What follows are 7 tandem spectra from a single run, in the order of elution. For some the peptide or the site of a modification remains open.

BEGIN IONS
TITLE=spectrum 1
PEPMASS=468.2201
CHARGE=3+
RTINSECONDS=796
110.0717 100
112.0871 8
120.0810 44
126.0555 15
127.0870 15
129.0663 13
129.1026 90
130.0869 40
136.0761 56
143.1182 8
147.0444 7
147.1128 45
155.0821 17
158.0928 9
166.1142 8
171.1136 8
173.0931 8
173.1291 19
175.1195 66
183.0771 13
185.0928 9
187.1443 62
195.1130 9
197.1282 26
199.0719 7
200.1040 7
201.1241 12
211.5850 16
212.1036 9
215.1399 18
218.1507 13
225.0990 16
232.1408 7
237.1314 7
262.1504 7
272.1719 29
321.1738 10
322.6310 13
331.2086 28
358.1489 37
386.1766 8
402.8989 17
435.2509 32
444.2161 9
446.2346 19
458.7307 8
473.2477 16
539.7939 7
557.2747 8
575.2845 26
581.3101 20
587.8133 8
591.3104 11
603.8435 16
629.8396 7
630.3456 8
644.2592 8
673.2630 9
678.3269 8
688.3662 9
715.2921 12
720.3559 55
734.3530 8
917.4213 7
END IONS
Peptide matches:
* (+26.02)-AGGHHNDLEDVGR (80%)
Ion assignments:
110.0717,imm H
112.0871,imm R-17
127.0870,a2
155.0821,b2
158.0928,y1-17
175.1195,y1
212.1036,b3
232.1408,y2
331.2086,y3
358.1489,b7^2
446.2346,y4
557.2747,y5-18
575.2845,y5
688.3662,y6
715.2921,b7
917.4213,y8

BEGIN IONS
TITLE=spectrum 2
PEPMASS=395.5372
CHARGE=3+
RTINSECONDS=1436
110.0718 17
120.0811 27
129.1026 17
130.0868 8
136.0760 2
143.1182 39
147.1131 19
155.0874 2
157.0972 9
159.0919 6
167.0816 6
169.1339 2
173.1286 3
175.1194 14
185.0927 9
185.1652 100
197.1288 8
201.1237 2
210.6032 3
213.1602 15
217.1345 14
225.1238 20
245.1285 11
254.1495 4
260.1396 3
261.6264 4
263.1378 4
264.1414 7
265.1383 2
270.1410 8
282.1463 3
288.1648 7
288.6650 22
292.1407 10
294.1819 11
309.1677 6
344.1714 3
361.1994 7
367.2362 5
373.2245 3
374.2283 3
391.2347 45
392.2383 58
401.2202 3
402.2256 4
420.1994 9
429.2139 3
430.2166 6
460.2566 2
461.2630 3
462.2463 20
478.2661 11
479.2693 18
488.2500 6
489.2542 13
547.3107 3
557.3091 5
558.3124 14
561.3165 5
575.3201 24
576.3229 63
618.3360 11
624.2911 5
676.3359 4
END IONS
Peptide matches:
* (+26.02)-AGHQFGVTWR (60%)
Ion assignments:
110.0718,imm H
120.0811,imm F
159.0919,imm W
175.1194,y1
210.6032,b4^2
292.1407,b3
344.1714,y2-17
361.1994,y2
420.1994,b4
462.2463,y3
561.3165,y4
618.3360,y5
624.2911,b6

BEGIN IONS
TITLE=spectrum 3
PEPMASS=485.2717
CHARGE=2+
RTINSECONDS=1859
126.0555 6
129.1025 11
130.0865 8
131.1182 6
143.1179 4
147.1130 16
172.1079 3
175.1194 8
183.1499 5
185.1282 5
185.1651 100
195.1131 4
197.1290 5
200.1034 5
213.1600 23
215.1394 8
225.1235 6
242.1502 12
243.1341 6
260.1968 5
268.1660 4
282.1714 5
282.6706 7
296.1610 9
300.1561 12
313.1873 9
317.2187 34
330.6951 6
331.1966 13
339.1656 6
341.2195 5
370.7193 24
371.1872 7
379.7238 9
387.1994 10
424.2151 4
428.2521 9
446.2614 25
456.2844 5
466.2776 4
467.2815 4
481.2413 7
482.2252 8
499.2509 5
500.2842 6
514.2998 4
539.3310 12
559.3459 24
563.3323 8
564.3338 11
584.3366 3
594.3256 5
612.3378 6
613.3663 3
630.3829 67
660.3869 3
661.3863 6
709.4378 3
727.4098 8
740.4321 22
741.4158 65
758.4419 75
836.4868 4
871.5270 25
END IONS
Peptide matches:
* EINLLPDR (80%)
Ion assignments:
175.1194,y1
215.1394,a2
225.1235,b2-18
243.1341,b2
339.1656,b3-18
387.1994,y3
500.2842,y4
613.3663,y5
727.4098,y6

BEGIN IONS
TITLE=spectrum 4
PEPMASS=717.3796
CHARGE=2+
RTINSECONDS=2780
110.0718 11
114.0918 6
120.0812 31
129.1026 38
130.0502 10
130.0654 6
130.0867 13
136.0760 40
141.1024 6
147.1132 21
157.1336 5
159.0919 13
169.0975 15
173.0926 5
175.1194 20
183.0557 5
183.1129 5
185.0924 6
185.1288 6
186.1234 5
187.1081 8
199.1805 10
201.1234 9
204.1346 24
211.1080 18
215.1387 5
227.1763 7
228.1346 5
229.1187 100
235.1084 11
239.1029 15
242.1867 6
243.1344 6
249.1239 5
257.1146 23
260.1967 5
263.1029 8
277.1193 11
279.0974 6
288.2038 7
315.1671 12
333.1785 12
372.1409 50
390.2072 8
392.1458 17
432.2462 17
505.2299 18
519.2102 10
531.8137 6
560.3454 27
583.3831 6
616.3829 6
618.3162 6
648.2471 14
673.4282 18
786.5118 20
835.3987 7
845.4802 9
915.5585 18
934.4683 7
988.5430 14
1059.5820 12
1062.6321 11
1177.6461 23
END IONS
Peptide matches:
* (+42.01)-DVDFELIKVEGK (90%)
Chemical formula: C65H104N14O22 | Theoretical neutral mass: 1432.7450 Da | Cleavages seen: 10 of 11 | Species: Homo sapiens
Ion assignments:
120.0812,imm F
129.1026,y1-18
130.0502,a1
130.0867,y1-17
147.1132,y1
186.1234,y2-18
187.1081,y2-17
199.1805,LI-28 internal
204.1346,y2
215.1387,EL-28 internal
227.1763,LI internal
229.1187,a2
235.1084,DF-28 internal
239.1029,b2-18
242.1867,IK internal
243.1344,EL internal
249.1239,FE-28 internal
257.1146,b2
263.1029,DF internal
277.1193,FE internal
315.1671,y3-18
333.1785,y3
372.1409,b3
392.1458,DFE internal
432.2462,y4
505.2299,DFEL internal
519.2102,b4
531.8137,y9^2
560.3454,y5
648.2471,b5
673.4282,y6
786.5118,y7
915.5585,y8
1062.6321,y9
1177.6461,y10

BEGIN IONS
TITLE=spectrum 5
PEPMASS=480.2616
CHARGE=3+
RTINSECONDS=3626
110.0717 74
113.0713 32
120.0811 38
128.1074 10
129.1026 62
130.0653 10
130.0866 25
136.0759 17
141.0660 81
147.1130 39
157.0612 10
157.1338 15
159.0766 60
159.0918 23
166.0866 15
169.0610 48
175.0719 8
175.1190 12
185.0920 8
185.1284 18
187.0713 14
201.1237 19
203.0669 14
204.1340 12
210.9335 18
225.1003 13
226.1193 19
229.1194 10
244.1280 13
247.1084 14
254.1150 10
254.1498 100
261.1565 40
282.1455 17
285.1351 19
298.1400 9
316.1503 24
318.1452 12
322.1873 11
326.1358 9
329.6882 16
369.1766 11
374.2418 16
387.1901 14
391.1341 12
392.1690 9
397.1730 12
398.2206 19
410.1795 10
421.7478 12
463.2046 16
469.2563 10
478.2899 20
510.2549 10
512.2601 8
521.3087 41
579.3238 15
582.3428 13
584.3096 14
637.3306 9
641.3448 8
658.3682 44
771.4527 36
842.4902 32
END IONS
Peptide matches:
* D(-18.01)ALSDLALHFLNK (85%)
Chemical formula: C66H103N17O19 | Theoretical neutral mass: 1437.7616 Da | Cleavages seen: 11 of 12 | Species: Homo sapiens
Ion assignments:
110.0717,imm H
120.0811,imm F
129.1026,y1-18
130.0866,y1-17
141.0660,a2
147.1130,y1
157.1338,AL-28 internal
169.0610,b2
175.0719,SD-28 internal
185.1284,AL internal
201.1237,LS internal
203.0669,SD internal
229.1194,DL internal
244.1280,y2-17
254.1498,a3
261.1565,y2
282.1455,b3
285.1351,HF internal
298.1400,LSD-18 internal
316.1503,LSD internal
322.1873,ALH internal
329.6882,y5^2
369.1766,b4
374.2418,y3
387.1901,ALSD internal
398.2206,LHF internal
421.7478,y7^2
469.2563,ALHF internal
478.2899,y8^2
512.2601,HFLN internal
521.3087,y4
579.3238,y10^2
641.3448,y5-17
658.3682,y5
771.4527,y6
842.4902,y7

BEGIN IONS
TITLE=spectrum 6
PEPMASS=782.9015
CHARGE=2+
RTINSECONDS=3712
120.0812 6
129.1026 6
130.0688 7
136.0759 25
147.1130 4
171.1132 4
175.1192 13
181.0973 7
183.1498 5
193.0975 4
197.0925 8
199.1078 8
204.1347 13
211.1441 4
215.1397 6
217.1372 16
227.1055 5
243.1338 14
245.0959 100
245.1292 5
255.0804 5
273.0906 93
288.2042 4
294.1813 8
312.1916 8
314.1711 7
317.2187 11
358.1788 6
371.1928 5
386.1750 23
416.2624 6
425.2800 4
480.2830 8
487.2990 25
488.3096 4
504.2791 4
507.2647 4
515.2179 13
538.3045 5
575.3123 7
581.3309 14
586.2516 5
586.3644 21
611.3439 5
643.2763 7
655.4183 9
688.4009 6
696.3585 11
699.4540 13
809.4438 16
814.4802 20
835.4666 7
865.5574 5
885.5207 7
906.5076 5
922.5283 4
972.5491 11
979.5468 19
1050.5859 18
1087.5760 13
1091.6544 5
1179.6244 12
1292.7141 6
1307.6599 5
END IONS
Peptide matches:
* (+26.02)-DMLEAGILDTYLGK (85%)
Theoretical neutral mass: 1563.7854 Da | Cleavages seen: 12 of 13 | Species: Homo sapiens
Ion assignments:
129.1026,y1-18
136.0759,imm Y
147.1130,y1
171.1132,GI internal
204.1347,y2
215.1397,LE-28 internal
243.1338,LE internal
245.0959,a2
255.0804,b2-18
273.0906,b2
314.1711,LEA internal
317.2187,y3
358.1788,a3
371.1928,LEAG internal
386.1750,b3
480.2830,y4
515.2179,b4
581.3309,y5
586.2516,b5
643.2763,b6
696.3585,y6
809.4438,y7
922.5283,y8
979.5468,y9
1050.5859,y10
1179.6244,y11
1292.7141,y12

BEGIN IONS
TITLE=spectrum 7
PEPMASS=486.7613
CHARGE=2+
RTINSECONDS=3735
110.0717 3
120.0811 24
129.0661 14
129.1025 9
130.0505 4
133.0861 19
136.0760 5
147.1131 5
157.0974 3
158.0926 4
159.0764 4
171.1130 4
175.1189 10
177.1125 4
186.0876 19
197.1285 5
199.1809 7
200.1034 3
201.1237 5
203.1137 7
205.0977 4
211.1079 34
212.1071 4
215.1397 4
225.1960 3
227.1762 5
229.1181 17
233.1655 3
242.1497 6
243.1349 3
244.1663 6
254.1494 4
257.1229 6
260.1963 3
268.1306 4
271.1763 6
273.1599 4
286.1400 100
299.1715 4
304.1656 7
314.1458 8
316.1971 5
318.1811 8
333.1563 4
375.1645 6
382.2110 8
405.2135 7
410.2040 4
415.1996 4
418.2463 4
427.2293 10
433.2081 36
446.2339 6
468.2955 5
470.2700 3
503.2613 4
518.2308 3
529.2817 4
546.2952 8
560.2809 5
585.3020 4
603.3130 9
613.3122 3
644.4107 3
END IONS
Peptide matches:
* (+26.02)-NTKGEEIR (35%)
Ion assignments:
158.0926,y1-17
175.1189,y1
271.1763,y2-17
410.2040,b4-17
427.2293,b4
546.2952,y4
585.3020,y5-18
603.3130,y5

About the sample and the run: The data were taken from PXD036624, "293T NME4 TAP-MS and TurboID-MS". The biological source of the sample is Homo sapiens. Recorded for this sample: strain: HEK293T; material: cells; treatment: bait: NME4. Cleavage enzyme: trypsin. Peptides were fragmented with HCD and the spectra were recorded on Q Exactive HF.